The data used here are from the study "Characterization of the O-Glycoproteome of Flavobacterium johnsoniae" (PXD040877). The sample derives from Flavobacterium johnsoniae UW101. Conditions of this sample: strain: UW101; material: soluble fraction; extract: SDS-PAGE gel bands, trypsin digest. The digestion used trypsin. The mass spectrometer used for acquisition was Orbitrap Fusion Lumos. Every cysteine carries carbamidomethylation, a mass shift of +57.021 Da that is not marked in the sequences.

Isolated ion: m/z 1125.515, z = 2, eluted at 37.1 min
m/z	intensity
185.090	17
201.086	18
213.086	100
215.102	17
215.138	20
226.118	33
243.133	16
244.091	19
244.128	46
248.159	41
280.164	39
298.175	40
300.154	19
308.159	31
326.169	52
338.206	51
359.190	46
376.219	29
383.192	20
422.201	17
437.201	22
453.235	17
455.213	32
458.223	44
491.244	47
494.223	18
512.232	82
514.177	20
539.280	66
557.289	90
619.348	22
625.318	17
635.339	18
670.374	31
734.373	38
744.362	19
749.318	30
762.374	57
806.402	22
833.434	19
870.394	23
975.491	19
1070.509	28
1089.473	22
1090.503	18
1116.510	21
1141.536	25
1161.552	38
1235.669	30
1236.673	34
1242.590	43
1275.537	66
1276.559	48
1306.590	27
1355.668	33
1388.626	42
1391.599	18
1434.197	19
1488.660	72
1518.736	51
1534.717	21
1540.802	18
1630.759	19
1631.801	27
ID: [Delta:H(2)C(2)]-EGIEGIHPDDADLLEEDQTK (very likely, 85%)
Mods: an acetaldehyde adduct on the N-terminus
Monoisotopic mass: 2249.0336 Da
Cleavages seen: 17 of 19
Source protein: Elongation factor G (fusA, A5FMY3)
Position in protein: 298-317
Protein's organism: Flavobacterium johnsoniae
Residues the ladder does not order: E1-G2, T19-K20
Labelled peaks:
* 185.090 = a2
* 213.086 = b2
* 215.138 = IE-CO internal
* 243.133 = IE internal
* 244.091 = DQ internal
* 248.159 = y2
* 298.175 = a3
* 300.154 = GIE internal
* 308.159 = b3-H2O
* 326.169 = b3
* 359.190 = y3-NH3
* 376.219 = y3
* 437.201 = b4-H2O
* 455.213 = b4
* 491.244 = y4
* 494.223 = b5-H2O
* 512.232 = b5
* 514.177 = PDDAD internal
* 625.318 = b6
* 744.362 = b7-H2O
* 749.318 = y6
* 762.374 = b7
* 975.491 = y8
* 1089.473 = b10
* 1090.503 = y9
* 1116.510 = prec-H2O 2+
* 1161.552 = y10
* 1275.537 = b12
* 1276.559 = y11
* 1388.626 = b13
* 1391.599 = y12
* 1488.660 = y13
* 1630.759 = b15